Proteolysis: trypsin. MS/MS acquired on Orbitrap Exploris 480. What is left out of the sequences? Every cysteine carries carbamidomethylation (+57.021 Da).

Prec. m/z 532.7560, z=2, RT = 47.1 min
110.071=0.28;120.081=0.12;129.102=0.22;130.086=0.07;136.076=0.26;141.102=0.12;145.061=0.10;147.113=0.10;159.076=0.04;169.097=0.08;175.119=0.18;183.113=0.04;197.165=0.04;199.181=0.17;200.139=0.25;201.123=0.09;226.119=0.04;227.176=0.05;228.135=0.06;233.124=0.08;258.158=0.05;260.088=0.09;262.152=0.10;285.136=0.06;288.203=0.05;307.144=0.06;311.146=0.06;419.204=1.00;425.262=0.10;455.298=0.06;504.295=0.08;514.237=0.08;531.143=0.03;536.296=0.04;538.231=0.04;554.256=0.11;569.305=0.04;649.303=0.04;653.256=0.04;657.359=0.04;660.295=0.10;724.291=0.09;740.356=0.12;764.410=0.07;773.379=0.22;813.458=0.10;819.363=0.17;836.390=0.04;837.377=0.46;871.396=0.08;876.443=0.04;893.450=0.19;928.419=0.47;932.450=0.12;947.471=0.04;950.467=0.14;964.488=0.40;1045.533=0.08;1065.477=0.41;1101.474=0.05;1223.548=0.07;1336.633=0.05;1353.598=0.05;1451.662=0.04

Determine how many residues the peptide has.
Peptide length = 9 residues.

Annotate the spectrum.
175.119 y1 +R, 538.231 y4 +TDM(+15.99), 653.256 y5 +D, 724.291 y6 +A, 837.377 y7 +L, 950.467 y8 +I, 228.135 b2 +NI, 258.158 y2-CH4SO, 660.295 y6-CH4SO, 773.379 y7-CH4SO, 819.363 y7-H2O, 932.450 y8-H2O, 200.139 a2

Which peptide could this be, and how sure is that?
NILADTDM(+15.99)R (prob. 99%)

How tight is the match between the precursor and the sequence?
The calculated value is m/z 532.7557, and the resulting error is +0.6 ppm.